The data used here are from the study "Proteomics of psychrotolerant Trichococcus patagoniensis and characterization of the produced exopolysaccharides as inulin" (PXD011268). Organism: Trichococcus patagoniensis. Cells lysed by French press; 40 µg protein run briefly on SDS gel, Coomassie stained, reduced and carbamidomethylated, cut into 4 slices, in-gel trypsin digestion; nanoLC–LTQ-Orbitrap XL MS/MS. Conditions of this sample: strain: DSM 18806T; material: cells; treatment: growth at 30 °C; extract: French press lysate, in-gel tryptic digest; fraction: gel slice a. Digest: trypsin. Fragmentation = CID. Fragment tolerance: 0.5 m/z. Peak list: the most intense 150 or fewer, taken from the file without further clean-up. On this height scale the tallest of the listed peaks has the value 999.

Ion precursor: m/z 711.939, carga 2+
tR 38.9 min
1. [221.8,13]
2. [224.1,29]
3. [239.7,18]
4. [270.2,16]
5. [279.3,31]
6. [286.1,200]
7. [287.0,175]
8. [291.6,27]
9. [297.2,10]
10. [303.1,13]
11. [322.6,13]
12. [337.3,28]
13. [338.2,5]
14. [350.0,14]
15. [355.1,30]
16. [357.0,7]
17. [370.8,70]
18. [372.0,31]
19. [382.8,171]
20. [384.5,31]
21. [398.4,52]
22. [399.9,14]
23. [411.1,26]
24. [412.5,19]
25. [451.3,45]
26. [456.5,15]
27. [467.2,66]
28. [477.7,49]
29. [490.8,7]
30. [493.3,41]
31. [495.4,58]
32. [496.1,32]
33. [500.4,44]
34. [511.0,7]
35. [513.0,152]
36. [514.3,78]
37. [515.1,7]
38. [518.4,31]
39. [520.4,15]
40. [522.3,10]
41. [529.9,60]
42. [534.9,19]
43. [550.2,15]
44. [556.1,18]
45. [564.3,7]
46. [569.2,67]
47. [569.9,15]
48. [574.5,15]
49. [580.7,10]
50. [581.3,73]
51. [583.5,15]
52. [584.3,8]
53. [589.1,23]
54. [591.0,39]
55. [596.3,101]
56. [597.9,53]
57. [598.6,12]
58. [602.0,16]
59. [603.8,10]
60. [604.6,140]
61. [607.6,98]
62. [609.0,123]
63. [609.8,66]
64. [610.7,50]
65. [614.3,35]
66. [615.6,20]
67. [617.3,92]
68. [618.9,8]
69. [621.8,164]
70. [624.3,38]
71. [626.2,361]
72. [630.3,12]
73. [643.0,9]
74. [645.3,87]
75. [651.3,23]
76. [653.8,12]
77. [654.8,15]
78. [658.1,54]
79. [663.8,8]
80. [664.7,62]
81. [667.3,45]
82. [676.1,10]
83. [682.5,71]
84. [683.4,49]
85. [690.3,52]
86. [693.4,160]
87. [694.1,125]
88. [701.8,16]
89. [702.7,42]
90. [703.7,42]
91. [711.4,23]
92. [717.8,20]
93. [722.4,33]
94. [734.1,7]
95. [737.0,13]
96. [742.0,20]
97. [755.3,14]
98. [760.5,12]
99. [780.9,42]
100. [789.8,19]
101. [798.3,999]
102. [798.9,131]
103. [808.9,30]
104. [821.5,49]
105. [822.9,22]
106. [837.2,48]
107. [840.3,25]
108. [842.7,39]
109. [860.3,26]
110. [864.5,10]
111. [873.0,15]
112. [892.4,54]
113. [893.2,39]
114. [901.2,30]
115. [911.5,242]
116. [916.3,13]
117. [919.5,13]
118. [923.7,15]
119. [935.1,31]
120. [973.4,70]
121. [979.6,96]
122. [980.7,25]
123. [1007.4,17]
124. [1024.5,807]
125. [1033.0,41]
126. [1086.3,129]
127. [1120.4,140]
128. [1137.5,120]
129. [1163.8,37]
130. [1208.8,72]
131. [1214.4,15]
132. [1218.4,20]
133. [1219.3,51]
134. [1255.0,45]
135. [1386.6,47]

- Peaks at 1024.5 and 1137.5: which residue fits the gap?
  Gap: 113.0 | Match: leucine or isoleucine (L/I) | Residue mass: 113.1

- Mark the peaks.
  y10+ at 1024.5, y11+ +I at 1137.5, y12++ +A at 604.6, b3+ +TIA at 286.1, a10+ at 979.6, y10++ or y5-NH3+ at 513.0, b11+ or y11-NH3+ at 1120.4

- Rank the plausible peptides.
  TIAIPGKLVNIVAN - 0.95

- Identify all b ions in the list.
  b3.

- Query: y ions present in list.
  y10, y11 and y12.

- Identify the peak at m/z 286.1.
  m/z 286.1 corresponds to b3+, i.e. the first 3 residues (TIA), charge 1+.